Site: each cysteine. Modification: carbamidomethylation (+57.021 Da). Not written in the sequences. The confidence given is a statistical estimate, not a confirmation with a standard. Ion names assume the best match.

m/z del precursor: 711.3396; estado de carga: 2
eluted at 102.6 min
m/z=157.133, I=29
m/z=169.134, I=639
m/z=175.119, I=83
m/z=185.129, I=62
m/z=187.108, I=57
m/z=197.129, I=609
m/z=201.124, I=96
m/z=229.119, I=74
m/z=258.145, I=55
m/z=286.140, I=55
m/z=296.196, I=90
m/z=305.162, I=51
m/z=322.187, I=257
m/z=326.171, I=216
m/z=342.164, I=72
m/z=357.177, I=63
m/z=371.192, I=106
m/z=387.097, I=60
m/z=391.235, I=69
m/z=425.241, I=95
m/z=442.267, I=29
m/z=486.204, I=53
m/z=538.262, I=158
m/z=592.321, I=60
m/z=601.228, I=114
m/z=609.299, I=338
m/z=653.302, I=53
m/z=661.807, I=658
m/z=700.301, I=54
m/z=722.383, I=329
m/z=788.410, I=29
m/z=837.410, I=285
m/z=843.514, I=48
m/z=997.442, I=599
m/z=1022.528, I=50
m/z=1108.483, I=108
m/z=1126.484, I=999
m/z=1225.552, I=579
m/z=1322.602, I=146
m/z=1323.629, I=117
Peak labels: 175.119 is y(1) +R, 322.187 is y(2) +F, 538.262 is y(4) +SE, 609.299 is y(5) +A, 722.383 is y(6) +I, 837.410 is y(7) +D, 997.442 is y(8) +C, 1126.484 is y(9) +E, 1225.552 is y(10) +V, 1322.602 is y(11) +P, 661.807 is y(11)(2+), 197.129 is b(2) +VP, 296.196 is b(3) +V, 425.241 is b(4) +E, 700.301 is b(6) +CD, 305.162 is y(2)-NH3, 1108.483 is y(9)-H2O, 169.134 is a(2), 157.133 is int IA-CO, 185.129 is int IA, 201.124 is int VE-CO, 229.119 is int VE, 326.171 is int PVE, 486.204 is int PVEC, 601.228 is int PVECD
Proposed sequence: VPVECDIASEFR 0.99
Chemical formula: C61H96N16O21S | Theoretical neutral mass: 1420.6657 Da | Precursor error: -0.7 ppm | Bond coverage: 10 of 11 | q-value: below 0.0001 | From protein: Glutamine--fructose-6-phosphate aminotransferase [isomerizing] (glmS, A0A1Z3N4T2) | Taxon: Bdellovibrio bacteriovorus | Observed mass: 1420.665 Da | Order not shown by the fragments: S9-E10

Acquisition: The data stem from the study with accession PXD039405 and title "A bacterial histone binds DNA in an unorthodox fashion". Conditions of this sample: organism: Bdellovibrio bacteriovorus; material: cells; extract: whole cell extract; method: Q Exactive, HCD, 120 min gradient. Cleaved with trypsin. For these spectra the fragmentation method was HCD.